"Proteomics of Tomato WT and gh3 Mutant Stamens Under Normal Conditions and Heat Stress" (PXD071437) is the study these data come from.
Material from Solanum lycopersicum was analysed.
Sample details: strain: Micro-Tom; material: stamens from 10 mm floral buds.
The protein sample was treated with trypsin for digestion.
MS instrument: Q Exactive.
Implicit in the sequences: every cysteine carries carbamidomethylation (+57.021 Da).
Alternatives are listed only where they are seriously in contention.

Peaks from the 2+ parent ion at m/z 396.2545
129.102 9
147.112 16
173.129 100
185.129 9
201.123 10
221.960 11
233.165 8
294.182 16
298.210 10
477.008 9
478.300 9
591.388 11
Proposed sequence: SLLLAFK (prob. 90%) / SLILAFK (prob. 10%)
Formula: C39H66N8O9
Calculated mass: 790.4953 Da
Precursor error: -1.0 ppm
Matched intensity: 87%
Bond coverage: 4 of 6
Observed mass: 790.494 Da
Order not shown by the fragments: S1-L2, L4-A5
Peak assignments for the leading candidate:
129.102 9 y1-H2O
147.112 16 y1
173.129 100 a2
185.129 9 internal-LA
201.123 10 b2
221.960 11 ?
233.165 8 ?
294.182 16 y2
298.210 10 internal-LLA
477.008 9 ?
478.300 9 y4
591.388 11 y5